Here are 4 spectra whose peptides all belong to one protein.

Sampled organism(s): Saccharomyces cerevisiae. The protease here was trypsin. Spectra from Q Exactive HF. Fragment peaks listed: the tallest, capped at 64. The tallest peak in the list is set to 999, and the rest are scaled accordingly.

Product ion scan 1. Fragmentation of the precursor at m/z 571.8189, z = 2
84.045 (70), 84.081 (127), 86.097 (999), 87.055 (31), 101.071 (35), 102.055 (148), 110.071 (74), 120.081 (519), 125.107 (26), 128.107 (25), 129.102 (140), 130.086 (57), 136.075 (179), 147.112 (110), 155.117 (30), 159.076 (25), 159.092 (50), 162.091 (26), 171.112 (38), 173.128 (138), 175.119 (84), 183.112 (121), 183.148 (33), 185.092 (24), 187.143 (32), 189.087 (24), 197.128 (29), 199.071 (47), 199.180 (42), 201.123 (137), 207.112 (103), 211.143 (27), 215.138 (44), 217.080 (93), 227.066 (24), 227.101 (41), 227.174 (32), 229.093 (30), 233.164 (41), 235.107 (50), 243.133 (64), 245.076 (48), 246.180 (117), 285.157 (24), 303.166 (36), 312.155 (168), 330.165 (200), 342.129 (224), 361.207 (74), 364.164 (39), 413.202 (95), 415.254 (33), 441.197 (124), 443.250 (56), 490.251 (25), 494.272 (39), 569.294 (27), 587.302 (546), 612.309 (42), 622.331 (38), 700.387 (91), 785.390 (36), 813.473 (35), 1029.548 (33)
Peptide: LSELIPEDVK, confident
Annotation: 147.112 -> y1, 246.180 -> y2, 361.207 -> y3, 490.251 -> y4, 587.302 -> y5, 700.387 -> y6, 813.473 -> y7, 1029.548 -> y9, 201.123 -> b2, 330.165 -> b3, 443.250 -> b4, 129.102 -> y1-H2O, 130.086 -> y1-NH3, 569.294 -> y5-H2O, 183.112 -> b2-H2O, 312.155 -> b3-H2O, 173.128 -> a2, 415.254 -> a4, 183.148 -> int(IP-CO), 189.087 -> int(SE-CO), 199.071 -> int(SE-H2O), 199.180 -> int(LI-CO), 211.143 -> int(IP), 215.138 -> int(EL-CO), 217.080 -> int(SE), 227.066 -> int(ED-H2O), 227.101 -> int(PE), 227.174 -> int(LI), 243.133 -> int(EL), 245.076 -> int(ED), 342.129 -> int(PED), 441.197 -> int(PEDV), 84.045 -> imm E-H2O, 84.081 -> imm K-NH3, 86.097 -> imm L/I, 102.055 -> imm E

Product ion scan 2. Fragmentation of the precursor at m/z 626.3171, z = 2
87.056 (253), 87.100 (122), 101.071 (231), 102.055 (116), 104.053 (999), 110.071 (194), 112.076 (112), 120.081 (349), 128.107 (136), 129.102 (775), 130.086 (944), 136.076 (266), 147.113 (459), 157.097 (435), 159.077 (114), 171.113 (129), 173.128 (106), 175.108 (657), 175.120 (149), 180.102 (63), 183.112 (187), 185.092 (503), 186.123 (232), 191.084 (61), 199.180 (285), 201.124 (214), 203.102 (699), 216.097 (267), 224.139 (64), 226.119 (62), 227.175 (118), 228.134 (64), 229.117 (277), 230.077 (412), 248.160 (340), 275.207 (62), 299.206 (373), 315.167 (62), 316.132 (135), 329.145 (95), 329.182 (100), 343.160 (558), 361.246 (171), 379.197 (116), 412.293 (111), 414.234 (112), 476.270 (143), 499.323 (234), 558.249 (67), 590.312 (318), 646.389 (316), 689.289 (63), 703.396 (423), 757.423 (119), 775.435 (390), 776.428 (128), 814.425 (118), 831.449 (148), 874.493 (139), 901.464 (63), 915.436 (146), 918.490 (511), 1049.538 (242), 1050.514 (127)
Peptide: TTMSQLNDITK, confident
Annotation: 147.113 -> y1, 248.160 -> y2, 361.246 -> y3, 476.270 -> y4, 590.312 -> y5, 703.396 -> y6, 831.449 -> y7, 918.490 -> y8, 1049.538 -> y9, 203.102 -> b2, 129.102 -> y1-H2O, 130.086 -> y1-NH3, 814.425 -> y7-NH3, 901.464 -> y8-NH3, 185.092 -> b2-H2O, 316.132 -> b3-H2O, 175.108 -> a2, 201.124 -> int(DI-CO), 216.097 -> int(SQ), 228.134 -> int(LN), 229.117 -> int(DI), 230.077 -> int(ND), 329.182 -> int(SQL), 343.160 -> int(LND), 87.056 -> imm N, 101.071 -> imm Q, 104.053 -> imm M

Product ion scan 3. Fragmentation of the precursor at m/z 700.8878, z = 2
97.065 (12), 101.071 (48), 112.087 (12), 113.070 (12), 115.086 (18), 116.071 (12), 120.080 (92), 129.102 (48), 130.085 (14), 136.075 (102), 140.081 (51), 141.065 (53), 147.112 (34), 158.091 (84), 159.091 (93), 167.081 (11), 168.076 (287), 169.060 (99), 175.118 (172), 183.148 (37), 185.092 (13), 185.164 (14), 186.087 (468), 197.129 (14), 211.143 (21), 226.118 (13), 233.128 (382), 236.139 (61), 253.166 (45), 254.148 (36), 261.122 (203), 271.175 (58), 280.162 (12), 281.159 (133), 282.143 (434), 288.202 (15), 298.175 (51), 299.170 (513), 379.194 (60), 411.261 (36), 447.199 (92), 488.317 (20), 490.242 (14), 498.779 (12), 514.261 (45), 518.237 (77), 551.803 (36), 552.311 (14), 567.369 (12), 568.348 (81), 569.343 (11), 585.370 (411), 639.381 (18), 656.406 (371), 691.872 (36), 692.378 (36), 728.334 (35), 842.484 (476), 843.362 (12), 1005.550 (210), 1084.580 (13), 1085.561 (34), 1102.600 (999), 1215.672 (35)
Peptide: QGLPYWAPSLLR, confident
Annotation: 175.118 -> y1, 288.202 -> y2, 488.317 -> y4, 585.370 -> y5, 656.406 -> y6, 842.484 -> y7, 1005.550 -> y8, 1102.600 -> y9, 551.803 -> y9²⁺, 1215.672 -> y10, 186.087 -> b2, 299.170 -> b3, 568.348 -> y5-NH3, 639.381 -> y6-NH3, 1084.580 -> y9-H2O, 168.076 -> b2-H2O, 169.060 -> b2-NH3, 281.159 -> b3-H2O, 282.143 -> b3-NH3, 379.194 -> b4-NH3, 728.334 -> b6-NH3, 101.071 -> a1, 158.091 -> a2, 271.175 -> a3, 692.378 -> p-NH3²⁺, 167.081 -> int(PS-H2O), 183.148 -> int(LP-CO), 185.092 -> int(PS), 211.143 -> int(LP), 233.128 -> int(PY-CO), 261.122 -> int(PY), 280.162 -> int(PSL-H2O), 298.175 -> int(PSL), 411.261 -> int(PSLL), 447.199 -> int(PYW), 518.237 -> int(PYWA), 112.087 -> imm R-NH3, 136.075 -> imm Y, 159.091 -> imm W

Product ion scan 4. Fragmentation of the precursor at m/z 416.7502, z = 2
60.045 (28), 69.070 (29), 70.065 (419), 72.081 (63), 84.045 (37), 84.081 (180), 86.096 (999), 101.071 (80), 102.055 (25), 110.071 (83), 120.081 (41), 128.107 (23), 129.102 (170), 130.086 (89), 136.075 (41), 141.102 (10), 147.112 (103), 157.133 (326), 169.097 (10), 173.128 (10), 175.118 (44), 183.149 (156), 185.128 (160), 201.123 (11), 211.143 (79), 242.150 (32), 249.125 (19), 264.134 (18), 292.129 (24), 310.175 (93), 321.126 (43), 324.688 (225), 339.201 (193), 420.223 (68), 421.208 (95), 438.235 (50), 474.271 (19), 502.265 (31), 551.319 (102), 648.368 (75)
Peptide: IAPLQYK, confident
Annotation: 147.112 -> y1, 310.175 -> y2, 438.235 -> y3, 551.319 -> y4, 648.368 -> y5, 324.688 -> y5²⁺, 185.128 -> b2, 129.102 -> y1-H2O, 130.086 -> y1-NH3, 420.223 -> y3-H2O, 421.208 -> y3-NH3, 157.133 -> a2, 141.102 -> int(AP-CO), 169.097 -> int(AP), 183.149 -> int(PL-CO), 211.143 -> int(PL), 242.150 -> int(LQ), 264.134 -> int(QY-CO), 292.129 -> int(QY), 339.201 -> int(PLQ), 502.265 -> int(PLQY), 70.065 -> imm P, 84.045 -> imm Q-NH3, 84.081 -> imm K-NH3, 86.096 -> imm L/I, 101.071 -> imm Q, 136.075 -> imm Y

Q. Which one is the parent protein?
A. Ubiquitin ligase-binding protein BUL1 (BUL1, P48524).

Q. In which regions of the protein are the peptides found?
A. TTMSQLNDITK (497-507), QGLPYWAPSLLR (668-679), LSELIPEDVK (698-707), IAPLQYK (912-918).

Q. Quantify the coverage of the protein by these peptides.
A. In residues: 40 of 976, or 4%.